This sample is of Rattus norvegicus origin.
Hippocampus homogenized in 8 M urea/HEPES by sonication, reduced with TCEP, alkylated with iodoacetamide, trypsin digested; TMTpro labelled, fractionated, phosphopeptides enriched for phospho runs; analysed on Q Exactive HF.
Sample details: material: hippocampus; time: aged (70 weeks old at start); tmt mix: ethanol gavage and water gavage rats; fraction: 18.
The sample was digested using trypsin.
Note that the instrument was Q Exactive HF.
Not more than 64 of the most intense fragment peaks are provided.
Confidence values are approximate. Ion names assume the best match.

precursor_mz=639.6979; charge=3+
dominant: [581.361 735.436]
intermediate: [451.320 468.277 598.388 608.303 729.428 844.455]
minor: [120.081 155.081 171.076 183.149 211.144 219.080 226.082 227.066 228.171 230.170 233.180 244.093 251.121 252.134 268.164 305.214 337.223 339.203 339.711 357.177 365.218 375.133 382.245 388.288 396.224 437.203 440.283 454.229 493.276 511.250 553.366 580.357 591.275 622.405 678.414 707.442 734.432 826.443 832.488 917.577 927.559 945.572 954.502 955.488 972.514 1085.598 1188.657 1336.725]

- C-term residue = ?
  K = lysine.

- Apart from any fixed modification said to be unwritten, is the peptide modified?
  Yes. The peptide carries the following: a TMTpro tag on the N-terminus and a TMTpro tag on K11.

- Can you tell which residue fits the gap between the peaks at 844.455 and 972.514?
  That is a gap of 128.059, so it matches glutamine (Q) (residue mass 128.059).

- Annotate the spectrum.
  451.32 -> y1+; 598.39 -> y2+; 729.43 -> y3+; 365.22 -> y3++; 844.46 -> y4+; 972.51 -> y5+; 1085.60 -> y6+; 1336.73 -> y9+; 468.28 -> b1+; 581.36 -> b2+; 678.41 -> b3+; 735.44 -> b4+; 832.49 -> b5+; 945.57 -> b6+; 1188.66 -> b8+; 826.44 -> y4-H2O+; 954.50 -> y5-H2O+; 955.49 -> y5-NH3+; 927.56 -> b6-H2O+; 440.28 -> a1+; 553.37 -> a2+; 707.44 -> a4+; 917.58 -> a6+; 155.08 -> PG internal; 183.15 -> LP-CO internal; 211.14 -> LP internal; 244.09 -> QD internal; 252.13 -> PGP internal; 268.16 -> LPG internal; 339.20 -> PLQ internal; 357.18 -> LQD internal; 375.13 -> QDM internal; 396.22 -> GPLQ internal; 454.23 -> PLQD internal; 493.28 -> PGPLQ internal; 608.30 -> PGPLQD internal; 120.08 -> imm. F; 305.21 -> tag ion

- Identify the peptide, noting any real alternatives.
  [TMTpro]-YLPGPLQDMFK[TMTpro]
Confidence: very strong, 99%
Next best: none close